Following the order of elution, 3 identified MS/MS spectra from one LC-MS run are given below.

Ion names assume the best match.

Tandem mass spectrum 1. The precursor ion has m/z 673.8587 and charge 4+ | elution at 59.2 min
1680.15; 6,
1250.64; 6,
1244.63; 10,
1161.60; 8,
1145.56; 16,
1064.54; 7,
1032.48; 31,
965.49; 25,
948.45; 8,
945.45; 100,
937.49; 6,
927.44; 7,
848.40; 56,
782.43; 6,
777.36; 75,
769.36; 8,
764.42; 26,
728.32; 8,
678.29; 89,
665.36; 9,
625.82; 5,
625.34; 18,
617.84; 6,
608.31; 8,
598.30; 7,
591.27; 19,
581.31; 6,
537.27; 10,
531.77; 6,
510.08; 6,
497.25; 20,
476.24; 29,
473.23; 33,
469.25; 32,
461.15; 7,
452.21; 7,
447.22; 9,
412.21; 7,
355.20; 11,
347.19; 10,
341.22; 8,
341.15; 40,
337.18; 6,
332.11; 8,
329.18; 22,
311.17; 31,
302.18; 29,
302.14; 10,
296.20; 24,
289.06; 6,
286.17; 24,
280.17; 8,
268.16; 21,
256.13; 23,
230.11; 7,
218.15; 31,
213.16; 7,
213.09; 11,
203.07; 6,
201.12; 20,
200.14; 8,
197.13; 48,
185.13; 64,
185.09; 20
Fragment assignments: [(218.15, "y2"), (347.19, "y3"), (476.24, "y4"), (591.27, "y5"), (678.29, "y6"), (777.36, "y7"), (848.40, "y8"), (945.45, "y9"), (473.23, "y9++"), (1032.48, "y10"), (1145.56, "y11"), (1244.63, "y12"), (185.13, "b2"), (286.17, "b3"), (782.43, "b7"), (1250.64, "b11"), (200.14, "y2-H2O"), (201.12, "y2-NH3"), (329.18, "y3-H2O"), (927.44, "y9-H2O"), (268.16, "b3-H2O"), (764.42, "b7-H2O"), (185.09, "internal SP"), (197.13, "internal PV"), (203.07, "internal SD"), (213.09, "internal PD"), (213.16, "internal VI"), (256.13, "internal SPA"), (296.20, "internal PVV"), (311.17, "internal PVN"), (332.11, "internal SDE"), (341.15, "internal PDQ"), (355.20, "internal SPAV"), (461.15, "internal SDEE"), (497.25, "internal PVNW"), (537.27, "internal PDQPV"), (625.34, "internal PVNWK")]
Candidates:
- IATPVNWKPDQPVVISPAVSDEEAK picked at isotope +2 (0.99)
Theoretical neutral mass: 2689.3963 Da; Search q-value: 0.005; From protein: 1-Cys peroxiredoxin PER1 (PER1, O04005)

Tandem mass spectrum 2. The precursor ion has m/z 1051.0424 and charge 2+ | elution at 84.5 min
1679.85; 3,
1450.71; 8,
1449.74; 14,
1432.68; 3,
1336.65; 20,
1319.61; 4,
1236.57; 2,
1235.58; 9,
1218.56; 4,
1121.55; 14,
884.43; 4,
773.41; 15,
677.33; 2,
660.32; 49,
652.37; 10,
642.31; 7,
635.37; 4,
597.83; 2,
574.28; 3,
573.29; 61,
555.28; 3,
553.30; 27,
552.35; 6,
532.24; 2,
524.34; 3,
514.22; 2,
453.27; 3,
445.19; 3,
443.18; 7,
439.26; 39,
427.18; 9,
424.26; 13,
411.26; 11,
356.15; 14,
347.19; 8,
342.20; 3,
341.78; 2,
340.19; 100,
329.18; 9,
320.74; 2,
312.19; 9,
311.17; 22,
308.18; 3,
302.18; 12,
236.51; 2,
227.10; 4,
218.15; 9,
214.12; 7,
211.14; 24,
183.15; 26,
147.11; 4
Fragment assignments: [(147.11, "y1"), (218.15, "y2"), (347.19, "y3"), (573.29, "y5"), (660.32, "y6"), (773.41, "y7"), (1121.55, "y10"), (1235.58, "y11"), (1336.65, "y12"), (214.12, "b2"), (311.17, "b3"), (424.26, "b4"), (553.30, "b5"), (652.37, "b6"), (329.18, "y3-H2O"), (555.28, "y5-H2O"), (642.31, "y6-H2O"), (884.43, "y8-NH3"), (1218.56, "y11-NH3"), (1319.61, "y12-NH3"), (183.15, "internal LP-CO"), (211.14, "internal LP"), (227.10, "internal PE"), (340.19, "internal PLE"), (342.20, "internal LEV"), (356.15, "internal PEE"), (427.18, "internal PEEA"), (439.26, "internal PLEV"), (453.27, "internal LPLE")]
Candidates:
- (+43.01)-GLPLEVITNGYQISPEEAK (0.90)
Theoretical neutral mass: 2100.0739 Da; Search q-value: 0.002; From protein: 12S seed storage protein CRB (CRB, P15456)

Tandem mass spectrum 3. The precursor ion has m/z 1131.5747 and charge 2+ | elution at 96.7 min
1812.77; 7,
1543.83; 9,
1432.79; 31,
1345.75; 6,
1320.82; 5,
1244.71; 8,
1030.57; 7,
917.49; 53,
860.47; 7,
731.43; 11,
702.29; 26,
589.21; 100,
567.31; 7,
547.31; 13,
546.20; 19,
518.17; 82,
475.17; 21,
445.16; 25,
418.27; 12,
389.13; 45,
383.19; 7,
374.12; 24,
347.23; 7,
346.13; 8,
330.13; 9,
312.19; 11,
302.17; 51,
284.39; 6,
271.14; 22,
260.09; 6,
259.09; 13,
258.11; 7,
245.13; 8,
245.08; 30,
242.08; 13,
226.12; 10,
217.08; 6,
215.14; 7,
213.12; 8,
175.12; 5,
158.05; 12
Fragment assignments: [(347.23, "y3"), (418.27, "y4"), (547.31, "y5"), (731.43, "y7"), (860.47, "y8"), (917.49, "y9"), (1030.57, "y10"), (1244.71, "y12"), (1345.75, "y13"), (1432.79, "y14"), (260.09, "b2"), (389.13, "b3"), (518.17, "b4"), (589.21, "b5"), (702.29, "b6"), (1543.83, "y15-NH3"), (242.08, "b2-H2O"), (215.14, "internal TI"), (217.08, "internal DE-CO"), (245.08, "internal DE"), (258.11, "internal GEA"), (259.09, "internal EE"), (302.17, "internal STI"), (330.13, "internal EEA"), (374.12, "internal DEE"), (445.16, "internal DEEA")]
Candidates:
- (+43.01)-TDEEALQSTITIGEALEATVK (0.90)
Theoretical neutral mass: 2261.1275 Da; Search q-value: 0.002

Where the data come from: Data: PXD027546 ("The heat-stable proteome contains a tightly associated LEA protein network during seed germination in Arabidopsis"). Sample organism: Arabidopsis thaliana. Digestion was done with trypsin. The peptide ions were fragmented by HCD; the mass spectrometer was Q Exactive HF.